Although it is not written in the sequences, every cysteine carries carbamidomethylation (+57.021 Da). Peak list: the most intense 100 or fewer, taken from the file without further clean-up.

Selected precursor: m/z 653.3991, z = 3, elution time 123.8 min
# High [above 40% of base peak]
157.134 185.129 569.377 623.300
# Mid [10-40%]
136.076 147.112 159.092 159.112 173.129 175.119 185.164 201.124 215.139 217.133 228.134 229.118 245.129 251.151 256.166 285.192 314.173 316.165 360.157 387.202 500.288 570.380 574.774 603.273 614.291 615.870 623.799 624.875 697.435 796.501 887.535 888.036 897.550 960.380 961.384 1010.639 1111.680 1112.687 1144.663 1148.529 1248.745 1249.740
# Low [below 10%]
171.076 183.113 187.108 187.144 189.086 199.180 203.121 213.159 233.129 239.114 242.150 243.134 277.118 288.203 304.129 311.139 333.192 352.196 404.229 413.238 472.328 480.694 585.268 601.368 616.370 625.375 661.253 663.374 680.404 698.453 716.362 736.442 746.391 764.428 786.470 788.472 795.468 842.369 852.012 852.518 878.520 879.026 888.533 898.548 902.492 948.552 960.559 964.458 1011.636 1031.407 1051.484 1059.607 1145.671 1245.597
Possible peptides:
1. ALALEVLHTLTVQPALLR (confidence 99%)
Modified residues: none; Molecular formula: C90H156N24O24; Matched intensity: 62%; Backbone bonds with an ion: 13 of 17; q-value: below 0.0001; Protein match: Protein MON2 homolog (NEMVEDRAFT_v1g175414, A7SXQ8); Protein's organism: Nematostella vectensis; Measured neutral mass: 1957.175 Da; Stretches of unproven order: A1-L2, E5-L7, A15-L16
What each peak is: 157.134 = a2 | 173.129 = int(TV-CO) | 175.119 = y1 | 183.113 = int(TV-H2O) | 185.129 = b2 | 185.164 = int(VL-CO) | 187.144 = int(TL-CO) | 201.124 = int(TV) | 213.159 = int(VL) | 215.139 = int(TL) | 228.134 = int(VQ) | 229.118 = int(EV) | 239.114 = int(HT) | 243.134 = int(LE) | 251.151 = int(LH) | 256.166 = b3 | 285.192 = y5++ | 288.203 = y2 | 314.173 = int(ALE) | 352.196 = int(LHT) | 413.238 = int(ALEV) | 472.328 = y4 | 569.377 = y5 | 570.380 = y5 isotope | 615.870 = y11-H2O++ | 616.370 = y11-H2O++ isotope | 624.875 = y11++ | 625.375 = y11++ isotope | 680.404 = y6-NH3 | 697.435 = y6 | 786.470 = y14-H2O++ | 795.468 = y14++ | 796.501 = y7 | 852.012 = y15++ | 852.518 = y15++ isotope | 878.520 = y16-H2O++ | 879.026 = y16-H2O++ isotope | 887.535 = y16++ | 888.036 = y16++ isotope | 888.533 = y16++ 2nd isotope | 897.550 = y8 | 898.548 = y8 isotope | 948.552 = b9 | 1010.639 = y9 | 1011.636 = y9 isotope | 1111.680 = y10 | 1112.687 = y10 isotope | 1144.663 = b11-H2O | 1145.671 = b11-H2O isotope | 1248.745 = y11 | 1249.740 = y11 isotope

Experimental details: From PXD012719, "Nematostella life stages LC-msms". Sampled organism(s): Nematostella vectensis. The enzyme used for digestion was trypsin. The fragmentation method was HCD, and the measurements were made on Q Exactive.